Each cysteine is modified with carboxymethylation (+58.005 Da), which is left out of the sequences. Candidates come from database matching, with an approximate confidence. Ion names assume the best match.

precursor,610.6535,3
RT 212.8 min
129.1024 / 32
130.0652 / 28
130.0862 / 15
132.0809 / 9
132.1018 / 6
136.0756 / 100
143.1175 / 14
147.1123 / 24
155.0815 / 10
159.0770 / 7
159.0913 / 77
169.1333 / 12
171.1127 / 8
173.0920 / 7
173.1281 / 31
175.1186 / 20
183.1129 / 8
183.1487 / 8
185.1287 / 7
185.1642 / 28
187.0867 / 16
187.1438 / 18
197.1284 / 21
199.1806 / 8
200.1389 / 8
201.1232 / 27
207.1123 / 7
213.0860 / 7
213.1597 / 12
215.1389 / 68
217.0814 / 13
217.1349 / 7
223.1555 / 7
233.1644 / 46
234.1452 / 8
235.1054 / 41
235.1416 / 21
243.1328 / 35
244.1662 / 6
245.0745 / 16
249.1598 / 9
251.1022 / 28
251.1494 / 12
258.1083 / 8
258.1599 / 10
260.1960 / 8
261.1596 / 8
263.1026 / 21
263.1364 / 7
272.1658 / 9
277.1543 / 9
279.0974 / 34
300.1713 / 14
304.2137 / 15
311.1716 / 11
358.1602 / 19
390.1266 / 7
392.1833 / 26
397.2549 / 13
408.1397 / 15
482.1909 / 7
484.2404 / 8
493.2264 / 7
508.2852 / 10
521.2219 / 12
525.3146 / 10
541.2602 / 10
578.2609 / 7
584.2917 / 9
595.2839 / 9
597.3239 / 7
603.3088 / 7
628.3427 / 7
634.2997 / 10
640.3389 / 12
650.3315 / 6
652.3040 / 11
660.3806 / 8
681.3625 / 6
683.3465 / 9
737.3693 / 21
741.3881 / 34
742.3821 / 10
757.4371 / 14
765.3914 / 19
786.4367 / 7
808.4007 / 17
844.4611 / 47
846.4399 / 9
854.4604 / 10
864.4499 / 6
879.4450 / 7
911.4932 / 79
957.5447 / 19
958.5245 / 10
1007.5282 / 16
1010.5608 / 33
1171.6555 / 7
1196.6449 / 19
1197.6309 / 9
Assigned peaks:
| m/z | ion |
|---|---|
| 129.1024 | y1-18 |
| 130.0862 | y1-17 |
| 136.0756 | imm Y |
| 147.1123 | y1 |
| 159.0913 | imm W |
| 215.1389 | a2 |
| 243.1328 | b2 |
| 260.1960 | y2 |
| 358.1602 | b3 |
| 390.1266 | internal-EDY-18 |
| 392.1833 | internal-DYL |
| 397.2549 | y3 |
| 408.1397 | internal-EDY |
| 493.2264 | a4 |
| 508.2852 | y4-17 |
| 521.2219 | b4 |
| 525.3146 | y4 |
| 578.2609 | internal-DYLW |
| 634.2997 | b5 |
| 640.3389 | y5 |
| 741.3881 | y6 |
| 911.4932 | y8 |
| 1010.5608 | y9 |
| 1196.6449 | y10 |
Peptide: LEDYLWVGLTDQHIK - 99%
Modifications: none | Elemental formula: C85H128N20O25 | Theoretical neutral mass: 1828.9359 Da | Share of listed intensity explained: 40% | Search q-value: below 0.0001 | Source protein: Acetyl-CoA acyltransferase 2 (ACAA2, A0A5F4WHR9) | Protein positions: 144-158 | Observed mass: 1828.939 Da | Residues the ladder does not order: L1-E2, G8-L9

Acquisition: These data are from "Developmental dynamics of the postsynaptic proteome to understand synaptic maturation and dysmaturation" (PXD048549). The study's record names Callithrix jacchus and Mus musculus. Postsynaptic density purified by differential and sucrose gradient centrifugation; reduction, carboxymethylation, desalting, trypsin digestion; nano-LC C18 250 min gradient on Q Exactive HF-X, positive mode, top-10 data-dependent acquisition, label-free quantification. Recorded for this sample: health: normal; time: adult; extract: postsynaptic density fraction. The enzyme used for digestion was trypsin. Fragmentation was carried out by HCD, with Q Exactive HF-X as the instrument.